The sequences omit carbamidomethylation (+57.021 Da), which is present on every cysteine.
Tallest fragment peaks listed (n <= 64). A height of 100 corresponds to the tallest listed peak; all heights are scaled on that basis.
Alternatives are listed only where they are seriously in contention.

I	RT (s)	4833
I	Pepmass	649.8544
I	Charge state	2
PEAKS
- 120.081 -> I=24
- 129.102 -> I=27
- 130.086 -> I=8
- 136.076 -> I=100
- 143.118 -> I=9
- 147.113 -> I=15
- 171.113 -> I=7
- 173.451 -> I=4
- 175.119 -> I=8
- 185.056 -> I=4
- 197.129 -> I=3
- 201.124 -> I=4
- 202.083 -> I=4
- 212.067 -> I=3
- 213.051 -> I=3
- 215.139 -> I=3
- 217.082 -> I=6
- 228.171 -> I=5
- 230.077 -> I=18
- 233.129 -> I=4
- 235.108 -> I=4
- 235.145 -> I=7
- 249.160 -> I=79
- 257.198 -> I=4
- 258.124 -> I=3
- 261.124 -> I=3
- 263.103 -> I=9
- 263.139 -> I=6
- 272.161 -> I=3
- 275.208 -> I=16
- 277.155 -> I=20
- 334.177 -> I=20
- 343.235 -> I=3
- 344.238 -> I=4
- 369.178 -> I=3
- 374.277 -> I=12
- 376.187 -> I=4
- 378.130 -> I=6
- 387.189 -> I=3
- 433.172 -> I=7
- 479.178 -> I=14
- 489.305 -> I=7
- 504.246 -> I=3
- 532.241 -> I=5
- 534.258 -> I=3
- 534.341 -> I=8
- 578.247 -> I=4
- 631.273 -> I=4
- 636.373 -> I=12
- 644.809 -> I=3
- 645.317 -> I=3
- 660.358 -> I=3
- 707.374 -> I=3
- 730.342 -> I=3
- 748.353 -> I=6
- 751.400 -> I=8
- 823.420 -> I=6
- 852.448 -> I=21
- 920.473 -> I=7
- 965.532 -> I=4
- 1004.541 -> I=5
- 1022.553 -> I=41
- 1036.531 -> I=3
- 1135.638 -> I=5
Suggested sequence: YLGLTDFDVKK 0.99
PTMs: none; Calculated monoisotopic mass: 1297.6918 Da; Precursor mass error: +1.9 ppm; Explained intensity: 76%; Backbone bonds with an ion: 10 of 10; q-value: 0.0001; Precursor neutral mass: 1297.694 Da; Residues whose order the peaks leave open: none
Matched peaks: F immonium 120.081; y1-H2O 129.102; y1-NH3 130.086; Y immonium 136.076; int LG-CO 143.118; y1 147.113; int LG 171.113; int LT-H2O 197.129; int LT 215.139; int TD 217.082; int VK 228.171; int DF-CO 235.108; a2 249.160; y2-H2O 257.198; int DF 263.103; int GLT 272.161; y2 275.208; b2 277.155; b3 334.177; y3 374.277; int DFD 378.130; int GLTD 387.189; int TDFD 479.178; y4 489.305; y5 636.373; y6 751.400; y7 852.448; y8 965.532; y9-H2O 1004.541; y9 1022.553; y10 1135.638

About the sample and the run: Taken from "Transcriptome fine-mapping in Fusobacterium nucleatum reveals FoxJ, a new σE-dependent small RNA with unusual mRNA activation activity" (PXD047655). In terms of species, the sample is from Fusobacterium nucleatum subsp. nucleatum ATCC 23726. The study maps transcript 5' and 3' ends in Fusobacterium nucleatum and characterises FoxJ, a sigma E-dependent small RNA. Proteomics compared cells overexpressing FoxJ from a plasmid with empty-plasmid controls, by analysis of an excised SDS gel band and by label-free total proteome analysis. Sample details: strain: ATCC 23726; material: cells; genome: NZ_CP028109.1. Proteins were digested with trypsin. Spectra were acquired by HCD fragmentation; the instrument was Orbitrap Fusion.